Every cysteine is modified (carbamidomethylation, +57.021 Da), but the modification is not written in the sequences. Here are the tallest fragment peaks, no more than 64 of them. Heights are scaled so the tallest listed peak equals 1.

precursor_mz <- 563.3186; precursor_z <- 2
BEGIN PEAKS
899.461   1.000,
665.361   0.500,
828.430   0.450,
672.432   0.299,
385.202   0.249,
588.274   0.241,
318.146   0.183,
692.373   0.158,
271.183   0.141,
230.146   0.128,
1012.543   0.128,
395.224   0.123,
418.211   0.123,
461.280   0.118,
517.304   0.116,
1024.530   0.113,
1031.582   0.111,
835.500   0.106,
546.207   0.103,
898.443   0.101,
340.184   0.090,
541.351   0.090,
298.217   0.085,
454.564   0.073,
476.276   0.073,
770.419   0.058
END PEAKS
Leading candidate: LLAYGGGSIFK (90%)
Modifications: none | Formula: C54H84N12O14 | Calculated mass: 1124.6230 Da | Mass error: -0.3 ppm | Explained intensity: 46% | Backbone bonds with an ion: 4 of 10 | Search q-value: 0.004 | Specificity: one end was not made by the enzyme
Fragment ions:
298.217 b3
461.280 b4
665.361 y7
828.430 y8
899.461 y9
1012.543 y10

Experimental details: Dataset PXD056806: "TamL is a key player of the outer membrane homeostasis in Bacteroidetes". The sample comes from Flavobacterium johnsoniae. Recorded for this sample: medium: CYE medium. The proteins had been digested by trypsin. Spectra were acquired on timsTOF Pro.